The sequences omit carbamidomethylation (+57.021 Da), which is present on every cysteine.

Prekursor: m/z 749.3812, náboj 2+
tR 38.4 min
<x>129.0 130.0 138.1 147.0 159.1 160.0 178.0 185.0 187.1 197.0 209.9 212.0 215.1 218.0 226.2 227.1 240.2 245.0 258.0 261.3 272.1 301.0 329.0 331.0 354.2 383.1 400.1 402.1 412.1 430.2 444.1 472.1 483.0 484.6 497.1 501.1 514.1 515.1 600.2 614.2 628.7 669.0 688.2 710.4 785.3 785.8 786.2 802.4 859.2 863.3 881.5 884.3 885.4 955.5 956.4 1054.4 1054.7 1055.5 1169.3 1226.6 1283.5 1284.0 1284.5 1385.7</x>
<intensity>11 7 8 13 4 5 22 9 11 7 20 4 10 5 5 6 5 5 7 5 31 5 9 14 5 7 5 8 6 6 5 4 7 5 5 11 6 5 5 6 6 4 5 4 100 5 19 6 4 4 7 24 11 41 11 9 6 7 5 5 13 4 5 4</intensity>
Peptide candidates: {"ITGGDVAVPSEAEPR": 0.99}
Modifications: none | Elemental formula: C63H104N18O24 | Bond coverage: 8 of 14 | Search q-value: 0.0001 | Neutral mass: 1496.748 Da | Residues whose order the peaks leave open: I1-T2, S10-E11, A12-R15
Fragment ions: 785.3 [y7+], 955.5 [y9+], 272.1 [y2+ or b3+], 884.3 [y8+], 1283.5 [y13+], 187.1 [a2+], 956.4 [y9+ iso1], 885.4 [y8+ iso1], 215.1 [b2+], 1054.4 [y10+], 329.0 [b4+], 383.1 [y3-H2O+], 197.0 [b2-H2O+], 614.2 [b7+], 301.0 [a4+], 688.2 [y6+], 444.1 [b5+], 472.1 [y4+]

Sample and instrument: Enzymatic digestion was performed using trypsin. These are HCD spectra. MS2 resolution: low (0.5 m/z tolerance).